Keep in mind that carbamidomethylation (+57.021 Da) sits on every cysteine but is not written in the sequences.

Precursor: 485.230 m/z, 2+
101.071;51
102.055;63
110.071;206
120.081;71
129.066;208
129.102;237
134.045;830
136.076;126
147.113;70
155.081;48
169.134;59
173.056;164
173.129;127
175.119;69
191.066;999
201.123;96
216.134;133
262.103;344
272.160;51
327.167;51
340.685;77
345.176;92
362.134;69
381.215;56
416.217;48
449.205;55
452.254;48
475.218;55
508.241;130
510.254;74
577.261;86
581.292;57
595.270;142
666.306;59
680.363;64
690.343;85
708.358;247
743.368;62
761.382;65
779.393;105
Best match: SKEYSIAGD
Conf.: high, 99%
Share of listed intensity explained: 75%
Backbone bonds with an ion: 7 of 8
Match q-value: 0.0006
Neutral mass: 968.445 Da
Residues whose order the peaks leave open: S1-K2
Assignments:
134.045  y1
191.066  y2
262.103  y3
216.134  b2
345.176  b3
508.241  b4
595.270  b5
708.358  b6
779.393  b7
173.056  y2-H2O
327.167  b3-H2O
577.261  b5-H2O
690.343  b6-H2O
761.382  b7-H2O
680.363  a6
101.071  internal AG-CO
129.066  internal AG
173.129  internal SI-CO
201.123  internal SI
272.160  internal SIA
102.055  E immonium
136.076  Y immonium

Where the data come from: The sample: run type: standard; material: synthetic tryptic peptide pool. Spectra were recorded on Orbitrap Fusion ETD using HCD fragmentation. These are synthetic peptides, not a digest.